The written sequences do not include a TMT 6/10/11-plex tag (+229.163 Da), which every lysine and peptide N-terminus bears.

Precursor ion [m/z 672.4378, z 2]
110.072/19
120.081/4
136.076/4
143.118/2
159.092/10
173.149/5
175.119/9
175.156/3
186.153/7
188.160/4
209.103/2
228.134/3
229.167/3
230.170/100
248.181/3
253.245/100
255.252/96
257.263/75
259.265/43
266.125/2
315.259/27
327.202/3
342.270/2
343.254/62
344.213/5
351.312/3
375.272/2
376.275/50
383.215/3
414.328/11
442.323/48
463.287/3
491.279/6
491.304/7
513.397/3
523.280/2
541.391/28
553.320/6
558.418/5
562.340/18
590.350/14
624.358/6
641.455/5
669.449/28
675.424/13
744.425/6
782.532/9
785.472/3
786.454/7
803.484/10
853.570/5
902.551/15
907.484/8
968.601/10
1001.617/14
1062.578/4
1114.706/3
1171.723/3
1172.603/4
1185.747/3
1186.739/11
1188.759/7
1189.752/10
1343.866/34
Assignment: LVVQLADK (very high, 99%)
Modifications: only the fixed ones
Molecular formula: C56[13C]8H112N12[15N]2O16
Calculated mass: 1342.8590 Da
Bond coverage: 7 of 7
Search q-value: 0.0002
Source protein: Proteasome subunit alpha type-6 (KIW84_060180, A0A9D4W288)
Protein positions: 138-145
Observed mass: 1342.861 Da
Residues the ladder does not order: none
Assigned peaks:
376.275	y1
491.304	y2
562.340	y3
675.424	y4
803.484	y5
902.551	y6
1001.617	y7
343.254	b1
442.323	b2
541.391	b3
669.449	b4
782.532	b5
853.570	b6
968.601	b7
785.472	y5-H2O
786.454	y5-NH3
315.259	a1
414.328	a2
513.397	a3
641.455	a4
1343.866	precursor
327.202	int(VVQ)
230.170	tag ion
Likely interfering peptide: NFVPGYHQSITGEWDVAGIAHR (4+), giving y1 175.119, y3 383.215, b2 491.279, y5 553.320, b3 590.350, y6 624.358, b5 744.425, b6 907.484, b8 1172.603

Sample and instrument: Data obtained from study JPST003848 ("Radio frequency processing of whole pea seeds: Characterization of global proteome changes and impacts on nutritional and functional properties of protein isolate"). In terms of species, the sample is from Lathyrus oleraceus subsp. oleraceus. The sample: material: seed protein isolate. Protein digestion was performed with trypsin. The instrument was Q Exactive.